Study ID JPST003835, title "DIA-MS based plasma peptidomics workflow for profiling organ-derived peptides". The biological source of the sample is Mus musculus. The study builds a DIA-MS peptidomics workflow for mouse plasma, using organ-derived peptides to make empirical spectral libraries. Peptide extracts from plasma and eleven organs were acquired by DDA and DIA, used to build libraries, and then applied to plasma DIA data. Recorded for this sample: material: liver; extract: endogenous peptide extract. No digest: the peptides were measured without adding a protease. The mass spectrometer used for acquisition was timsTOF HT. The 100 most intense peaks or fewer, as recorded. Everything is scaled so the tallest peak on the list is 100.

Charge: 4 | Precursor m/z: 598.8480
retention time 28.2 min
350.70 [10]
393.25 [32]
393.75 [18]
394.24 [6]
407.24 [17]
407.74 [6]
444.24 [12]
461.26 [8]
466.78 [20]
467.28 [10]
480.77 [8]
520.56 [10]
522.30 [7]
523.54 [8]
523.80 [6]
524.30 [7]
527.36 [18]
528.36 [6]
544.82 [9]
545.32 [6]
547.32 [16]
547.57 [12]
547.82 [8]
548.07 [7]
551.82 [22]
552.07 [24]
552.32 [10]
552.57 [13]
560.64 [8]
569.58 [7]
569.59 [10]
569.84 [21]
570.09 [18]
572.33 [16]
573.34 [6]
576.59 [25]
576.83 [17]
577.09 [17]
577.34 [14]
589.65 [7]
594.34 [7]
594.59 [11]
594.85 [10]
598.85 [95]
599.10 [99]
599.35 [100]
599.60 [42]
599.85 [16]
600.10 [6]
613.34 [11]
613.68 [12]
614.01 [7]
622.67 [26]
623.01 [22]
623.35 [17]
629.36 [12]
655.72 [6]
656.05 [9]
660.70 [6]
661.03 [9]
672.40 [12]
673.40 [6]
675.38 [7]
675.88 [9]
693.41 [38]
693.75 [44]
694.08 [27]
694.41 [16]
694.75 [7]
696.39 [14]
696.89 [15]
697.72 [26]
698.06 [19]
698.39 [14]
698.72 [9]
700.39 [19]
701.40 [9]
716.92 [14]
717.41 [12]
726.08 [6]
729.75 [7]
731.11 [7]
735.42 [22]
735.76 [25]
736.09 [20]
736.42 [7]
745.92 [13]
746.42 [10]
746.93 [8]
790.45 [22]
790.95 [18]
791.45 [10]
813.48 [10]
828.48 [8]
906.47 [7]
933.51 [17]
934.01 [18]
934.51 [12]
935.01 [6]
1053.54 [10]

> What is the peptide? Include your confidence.
1. RTWKGAIFGGFKSKDSVPKLVA, 0.99

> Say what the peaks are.
parent++++ 2nd isotope	599.35
parent++++ isotope	599.10
parent++++	598.85
parent++++ 3rd isotope	599.60
b17+++	622.67
b19+++	697.72
b20+++ isotope	735.76
y15++	790.45
b20+++	735.42
b17+++ isotope	623.01
b20+++ 2nd isotope	736.09
b19+++ isotope	698.06
b6	700.39
y5	527.36
y15++ isotope	790.95
b17++ isotope	934.01
b17++	933.51
b17+++ 2nd isotope	623.35
b7++	407.24
b4	572.33
y14++	716.92
b19+++ 2nd isotope	698.39
b5	629.36
b3	444.24
b17++ 2nd isotope	934.51
a6	672.40
parent-NH3++++	594.59
b6++	350.70
parent-NH3++++ isotope	594.85
b7	813.48
y15++ 2nd isotope	791.45
b19+++ 3rd isotope	698.72
b6 isotope	701.40
b12++ isotope	675.88
y8	828.48
b8++	480.77
b15+++	560.64
b16+++	589.65
b12++	675.38
parent-H2O++++	594.34
b14+++	522.30
b20+++ 3rd isotope	736.42
y5 isotope	528.36
a6 isotope	673.40
b17++ 3rd isotope	935.01
b7++ isotope	407.74
b4 isotope	573.34

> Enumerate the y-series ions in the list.
y5, y8, y14 and y15.

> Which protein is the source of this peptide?
Alcohol dehydrogenase 1 (Adh1, P00329), residues 313 to 334.

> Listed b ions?
b3, b4, b5, b6, b7, b8, b12, b14, b15, b16, b17, b19 and b20.